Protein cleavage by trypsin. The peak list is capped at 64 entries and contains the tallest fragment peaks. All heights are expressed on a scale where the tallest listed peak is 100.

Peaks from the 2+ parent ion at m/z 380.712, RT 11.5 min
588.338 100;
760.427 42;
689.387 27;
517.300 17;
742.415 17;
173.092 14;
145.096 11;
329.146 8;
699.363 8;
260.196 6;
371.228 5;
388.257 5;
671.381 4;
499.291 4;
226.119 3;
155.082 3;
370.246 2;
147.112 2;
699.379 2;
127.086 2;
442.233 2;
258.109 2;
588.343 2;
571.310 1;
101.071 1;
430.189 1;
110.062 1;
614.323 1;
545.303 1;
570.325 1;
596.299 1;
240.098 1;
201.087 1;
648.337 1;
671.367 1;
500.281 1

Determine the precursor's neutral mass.
It is 759.409 Da, since (m/z − 1.00728) × 2 gives that value.

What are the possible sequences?
ATAEQLK [99%]

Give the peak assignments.
101.071 imm Q, 145.096 a2, 147.112 y1, 155.082 b2-H2O, 173.092 b2, 201.087 internal AE, 226.119 b3-H2O, 240.098 internal EQ-H2O, 258.109 internal EQ, 260.196 y2, 329.146 internal AEQ, 370.246 y3-H2O, 371.228 y3-NH3, 388.257 y3, 430.189 internal TAEQ, 442.233 internal AEQL, 499.291 y4-H2O, 500.281 y4-NH3, 517.300 y4, 570.325 y5-H2O, 571.310 y5-NH3, 588.338 y5, 596.299 b6-H2O, 614.323 b6, 671.367 y6-H2O, 689.387 y6, 760.427 parent

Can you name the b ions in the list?
b2 and b6.

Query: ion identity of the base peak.
Peak at m/z 588.338, assigned y5: the last 5 residues (AEQLK), charge 1+.

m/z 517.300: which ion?
The peak at m/z 517.300 is assigned to y4, which represents the last 4 residues (EQLK), charge 1+.

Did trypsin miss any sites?
No.